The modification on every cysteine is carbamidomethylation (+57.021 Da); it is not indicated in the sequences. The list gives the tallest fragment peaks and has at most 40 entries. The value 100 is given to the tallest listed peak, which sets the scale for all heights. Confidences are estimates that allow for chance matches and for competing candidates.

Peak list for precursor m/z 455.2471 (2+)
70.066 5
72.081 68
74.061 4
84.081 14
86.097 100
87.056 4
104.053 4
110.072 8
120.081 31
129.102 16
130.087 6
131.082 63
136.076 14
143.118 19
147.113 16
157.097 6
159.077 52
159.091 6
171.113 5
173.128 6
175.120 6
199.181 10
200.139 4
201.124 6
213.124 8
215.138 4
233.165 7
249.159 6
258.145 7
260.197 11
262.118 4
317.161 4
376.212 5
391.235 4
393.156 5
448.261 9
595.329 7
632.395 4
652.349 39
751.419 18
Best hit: SAVGFGMLK
Est. probability: 99%
Molecular formula: C41H68N10O11S | Monoisotopic mass: 908.4790 Da | Precursor error: +0.7 ppm | Intensity explained: 82% | Backbone bonds with an ion: 7 of 8 | Protein's organism: Psylliodes chrysocephalus | Neutral mass: 908.480 Da | Order not fixed by the main ion series: S1-A2
Explained peaks: 72.081 -> immonium V, 84.081 -> immonium K-NH3, 86.097 -> immonium L/I, 104.053 -> immonium M, 120.081 -> immonium F, 129.102 -> y1-H2O, 130.087 -> y1-NH3, 131.082 -> a2, 143.118 -> AV-CO internal, 147.113 -> y1, 157.097 -> VG internal, 159.077 -> b2, 171.113 -> AV internal, 258.145 -> b3, 260.197 -> y2, 262.118 -> GFG internal, 376.212 -> y7²⁺, 391.235 -> y3, 448.261 -> y4, 595.329 -> y5, 652.349 -> y6, 751.419 -> y7

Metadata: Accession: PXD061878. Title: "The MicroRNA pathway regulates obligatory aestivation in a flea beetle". The origin of the sample is Psylliodes chrysocephalus. Sample details: material: whole body, adult females (pool of 4). The protease here was trypsin. Acquisition: HCD on Q Exactive.